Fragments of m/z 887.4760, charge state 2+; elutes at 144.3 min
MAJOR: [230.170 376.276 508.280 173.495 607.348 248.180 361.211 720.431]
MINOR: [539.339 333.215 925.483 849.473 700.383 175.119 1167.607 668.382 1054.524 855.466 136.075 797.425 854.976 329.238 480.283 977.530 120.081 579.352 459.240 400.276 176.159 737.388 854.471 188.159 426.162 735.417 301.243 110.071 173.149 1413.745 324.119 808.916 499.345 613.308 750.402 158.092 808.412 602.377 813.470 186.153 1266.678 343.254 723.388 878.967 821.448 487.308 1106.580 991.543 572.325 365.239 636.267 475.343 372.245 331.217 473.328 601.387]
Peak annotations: 120.08 is immonium F, 136.08 is immonium Y, 230.17 is intact tag, 333.22 is a1, 361.21 is b1, 376.28 is y1, 480.28 is a2, 508.28 is b2, 539.34 is y2, 579.35 is a3, 607.35 is b3, 668.38 is y3, 720.43 is b4, 797.43 is y4, 849.47 is b5, 878.97 is prec-NH3(2+), 925.48 is y5, 977.53 is b6, 1054.52 is y6, 1106.58 is b7, 1167.61 is y7, 1266.68 is y8, 1413.75 is y9
Peptide: (tmt)-MFVLEQEEYK(tmt)
Reliability: 0.99
Mods: a TMT 6/10/11-plex tag on the N-terminus and a TMT 6/10/11-plex tag on K10
Chemical formula: C76[13C]8H130N14[15N]2O23S
Calculated mass: 1772.9425 Da
Bond coverage: 9 of 9
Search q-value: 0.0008
Neutral mass: 1772.937 Da
Specificity: one end was not made by the enzyme

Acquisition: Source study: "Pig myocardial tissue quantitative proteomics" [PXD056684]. The origin of the sample is Sus scrofa domesticus. The study asks how low cumulative doses of doxorubicin affect the myocardium of pigs with pre-existing left ventricular pressure overload from aortic banding. Sixteen pigs were split into control, doxorubicin, banding and banding plus doxorubicin groups, and the heart tissue was analysed by TMT10plex quantitative proteomics, with groups mixed within each multiplex run. Recorded for this sample: strain: Large White; material: myocardial tissue. Protein digestion was performed with trypsin. MS2 spectra: HCD, acquired on Orbitrap Fusion.